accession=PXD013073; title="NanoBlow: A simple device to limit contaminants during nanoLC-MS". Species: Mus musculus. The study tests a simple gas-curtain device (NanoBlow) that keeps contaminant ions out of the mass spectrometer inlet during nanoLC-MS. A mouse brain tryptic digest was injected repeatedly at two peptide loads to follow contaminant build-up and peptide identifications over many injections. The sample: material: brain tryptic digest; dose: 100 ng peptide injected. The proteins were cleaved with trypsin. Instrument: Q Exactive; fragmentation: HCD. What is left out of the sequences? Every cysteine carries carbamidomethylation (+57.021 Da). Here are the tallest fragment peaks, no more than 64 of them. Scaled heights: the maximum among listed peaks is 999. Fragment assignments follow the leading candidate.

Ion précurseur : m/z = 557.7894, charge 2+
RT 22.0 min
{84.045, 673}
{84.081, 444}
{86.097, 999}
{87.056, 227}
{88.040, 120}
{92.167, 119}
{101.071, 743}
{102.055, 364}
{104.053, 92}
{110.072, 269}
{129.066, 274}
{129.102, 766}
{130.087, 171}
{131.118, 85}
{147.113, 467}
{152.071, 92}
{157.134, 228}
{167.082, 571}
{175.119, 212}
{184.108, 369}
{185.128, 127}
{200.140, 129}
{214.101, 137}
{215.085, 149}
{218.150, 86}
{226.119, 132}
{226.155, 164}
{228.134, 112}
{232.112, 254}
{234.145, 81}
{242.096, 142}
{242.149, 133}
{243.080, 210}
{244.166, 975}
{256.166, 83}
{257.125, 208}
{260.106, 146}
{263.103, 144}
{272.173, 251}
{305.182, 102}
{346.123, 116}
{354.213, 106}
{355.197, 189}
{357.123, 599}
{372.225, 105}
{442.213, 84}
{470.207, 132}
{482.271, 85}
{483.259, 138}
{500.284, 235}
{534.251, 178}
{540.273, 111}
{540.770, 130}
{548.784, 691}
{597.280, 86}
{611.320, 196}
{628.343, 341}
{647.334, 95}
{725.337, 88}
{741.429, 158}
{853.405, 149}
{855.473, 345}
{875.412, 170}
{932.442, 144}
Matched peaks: {"147.113": "y1 +K", "244.166": "y2 +P", "372.225": "y3 +Q", "500.284": "y4 +Q", "628.343": "y5 +Q", "741.429": "y6 +L", "855.473": "y7 +N", "260.106": "b2 +QM", "129.102": "y1-18", "130.087": "y1-17", "226.155": "y2-18", "354.213": "y3-18", "355.197": "y3-17", "482.271": "y4-18", "483.259": "y4-17", "611.320": "y5-17", "242.096": "b2-18", "243.080": "b2-17", "357.123": "b3-17", "470.207": "b4-17", "597.280": "b5-18", "725.337": "b6-18", "853.405": "b7-18", "101.071": "a1", "232.112": "a2", "548.784": "p-18^2", "200.140": "internal NL-28", "226.119": "internal QP", "228.134": "internal NL", "242.149": "internal LQ", "257.125": "internal QQ", "84.045": "immonium Q-17", "84.081": "immonium K-17", "86.097": "immonium L/I", "87.056": "immonium N", "104.053": "immonium M"}
Ranking:
  QMNLQQQPK (99%)
Backbone bonds with an ion: 7 of 8
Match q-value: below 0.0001
Neutral mass: 1113.564 Da